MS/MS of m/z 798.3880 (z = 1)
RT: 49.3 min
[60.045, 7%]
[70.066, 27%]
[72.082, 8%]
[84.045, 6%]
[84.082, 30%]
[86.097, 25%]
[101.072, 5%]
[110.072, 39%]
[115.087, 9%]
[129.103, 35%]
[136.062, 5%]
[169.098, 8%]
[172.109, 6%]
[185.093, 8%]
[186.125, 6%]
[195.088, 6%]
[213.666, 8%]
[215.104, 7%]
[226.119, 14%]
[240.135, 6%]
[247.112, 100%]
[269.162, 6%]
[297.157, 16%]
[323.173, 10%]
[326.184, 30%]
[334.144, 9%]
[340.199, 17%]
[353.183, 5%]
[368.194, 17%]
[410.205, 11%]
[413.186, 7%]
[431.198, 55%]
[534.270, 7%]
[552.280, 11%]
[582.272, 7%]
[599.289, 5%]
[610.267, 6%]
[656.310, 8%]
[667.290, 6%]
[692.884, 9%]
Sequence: AAGPAPSPM - almost certain
Mods: none
Share of listed intensity explained: 58%
Backbone bonds with an ion: 6 of 8
Protein: Cell division cycle protein 20 homolog (CDC20, Q12834)
Position in protein: 35-43
Organism: Homo sapiens
Measured neutral mass: 797.381 Da
Assignments: 60.045 [S immonium], 70.066 [P immonium], 115.087 [a(2)], 169.098 [internal-PA], 172.109 [a(3)], 185.093 [internal-PS], 226.119 [internal-AGP], 247.112 [y(2)], 269.162 [a(4)], 297.157 [b(4)], 323.173 [internal-GPAP], 334.144 [y(3)], 340.199 [a(5)], 353.183 [internal-PAPS], 368.194 [b(5)], 413.186 [y(4)-H2O], 431.198 [y(4)], 534.270 [b(7)-H2O], 552.280 [b(7)], 599.289 [y(6)], 656.310 [y(7)]

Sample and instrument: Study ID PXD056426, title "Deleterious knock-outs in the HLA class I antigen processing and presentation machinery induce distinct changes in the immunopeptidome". Source species: Homo sapiens. Recorded for this sample: strain: HAP1; material: cultured cells; extract: HLA class I immunopeptides (W6/32 immunoprecipitation). Undigested sample; no protease applied. Spectra were acquired by HCD fragmentation; the instrument was Q Exactive HF.